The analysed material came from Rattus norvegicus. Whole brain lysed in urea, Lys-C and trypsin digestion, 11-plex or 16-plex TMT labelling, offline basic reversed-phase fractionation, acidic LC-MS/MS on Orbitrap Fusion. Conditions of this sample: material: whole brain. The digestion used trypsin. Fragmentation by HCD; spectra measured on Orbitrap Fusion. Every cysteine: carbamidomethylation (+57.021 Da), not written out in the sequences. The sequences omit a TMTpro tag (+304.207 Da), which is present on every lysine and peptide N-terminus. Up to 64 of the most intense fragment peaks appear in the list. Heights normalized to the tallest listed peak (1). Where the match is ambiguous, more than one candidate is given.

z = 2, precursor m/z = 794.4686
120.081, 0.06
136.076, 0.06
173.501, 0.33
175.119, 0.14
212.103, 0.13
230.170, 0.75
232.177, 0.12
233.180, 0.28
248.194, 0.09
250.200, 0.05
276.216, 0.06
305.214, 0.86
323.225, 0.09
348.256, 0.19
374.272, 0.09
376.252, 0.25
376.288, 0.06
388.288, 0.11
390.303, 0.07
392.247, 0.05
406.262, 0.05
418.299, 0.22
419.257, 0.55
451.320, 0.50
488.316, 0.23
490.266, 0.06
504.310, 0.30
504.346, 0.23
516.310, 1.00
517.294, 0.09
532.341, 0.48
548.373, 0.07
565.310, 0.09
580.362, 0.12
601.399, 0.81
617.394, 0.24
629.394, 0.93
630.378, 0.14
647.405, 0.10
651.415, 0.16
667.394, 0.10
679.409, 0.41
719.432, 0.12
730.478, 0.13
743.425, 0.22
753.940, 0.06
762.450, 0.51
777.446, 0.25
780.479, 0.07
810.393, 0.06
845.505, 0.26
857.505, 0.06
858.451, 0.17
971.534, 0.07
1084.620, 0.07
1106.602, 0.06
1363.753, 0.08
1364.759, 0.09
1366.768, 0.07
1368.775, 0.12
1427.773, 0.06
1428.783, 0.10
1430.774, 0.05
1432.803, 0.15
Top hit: AQLLDYEK
P(correct): 99%
Other contenders: none
Modified residues: only the fixed ones | Chemical formula: C60[13C]14H120N12[15N]4O21 | Calculated monoisotopic mass: 1586.9165 Da | Precursor mass error: +3.9 ppm | Share of listed intensity explained: 25% | Cleavages seen: 7 of 7 | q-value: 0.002 | From protein: Glutamyl aminopeptidase (Enpep, P50123) | Location: 659-666 | Species: Rattus norvegicus
Peak identities: y1 = 451.320 | y2 = 580.362 | y3 = 743.425 | y4 = 858.451 | y5 = 971.534 | y6 = 1084.620 | b1 = 376.252 | b2 = 504.310 | b3 = 617.394 | b4 = 730.478 | b5 = 845.505 | a1 = 348.256 | imm Y = 136.076 | intact tag = 305.214